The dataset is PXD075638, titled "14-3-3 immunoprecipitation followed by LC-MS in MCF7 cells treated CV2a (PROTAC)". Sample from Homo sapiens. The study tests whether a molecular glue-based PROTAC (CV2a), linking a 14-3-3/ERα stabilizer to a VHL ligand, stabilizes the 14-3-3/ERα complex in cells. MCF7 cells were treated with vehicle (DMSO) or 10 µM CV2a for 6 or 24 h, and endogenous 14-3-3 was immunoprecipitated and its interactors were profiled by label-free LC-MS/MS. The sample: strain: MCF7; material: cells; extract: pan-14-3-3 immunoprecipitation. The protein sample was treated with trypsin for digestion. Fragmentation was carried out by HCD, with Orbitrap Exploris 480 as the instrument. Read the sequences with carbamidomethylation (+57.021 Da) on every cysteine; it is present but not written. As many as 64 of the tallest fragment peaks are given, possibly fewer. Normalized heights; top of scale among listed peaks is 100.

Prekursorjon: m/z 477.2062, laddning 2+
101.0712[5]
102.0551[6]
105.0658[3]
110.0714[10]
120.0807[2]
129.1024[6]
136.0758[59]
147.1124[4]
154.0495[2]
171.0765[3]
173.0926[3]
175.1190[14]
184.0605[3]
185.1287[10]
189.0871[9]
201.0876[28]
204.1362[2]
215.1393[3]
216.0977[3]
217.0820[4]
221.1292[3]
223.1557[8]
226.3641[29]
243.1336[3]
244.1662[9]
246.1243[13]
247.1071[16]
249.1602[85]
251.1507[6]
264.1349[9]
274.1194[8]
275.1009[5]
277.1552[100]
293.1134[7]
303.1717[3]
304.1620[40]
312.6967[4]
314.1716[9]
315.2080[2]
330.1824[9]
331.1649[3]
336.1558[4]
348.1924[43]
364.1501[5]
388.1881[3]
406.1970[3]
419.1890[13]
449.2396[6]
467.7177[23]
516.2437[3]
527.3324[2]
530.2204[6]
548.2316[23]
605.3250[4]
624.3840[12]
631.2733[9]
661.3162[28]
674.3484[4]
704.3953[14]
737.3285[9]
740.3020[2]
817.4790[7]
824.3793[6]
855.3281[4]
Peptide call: SEDCFAPK (prob. 90%)
Modifications: only the fixed ones | Elemental formula: C40H60N10O15S | Error: +1.9 ppm | Explained intensity: 6% | Protein match: Zinc finger protein 40 (HIVEP1, P15822) | Species: Homo sapiens | Precursor neutral mass: 952.398 Da
Fragment annotation: a2 (189.0871); y6 (737.3285); y2 (244.1662); y1-H2O (129.1024); imm. E (102.0551); b2 (217.0820); y1 (147.1124); imm. F (120.0807)
Probably mixed in: QYLEDER (2+), giving y1 (175.1190); y2 (304.1620); y3 (419.1890); y4 (548.2316); y5 (661.3162); y6 (824.3793)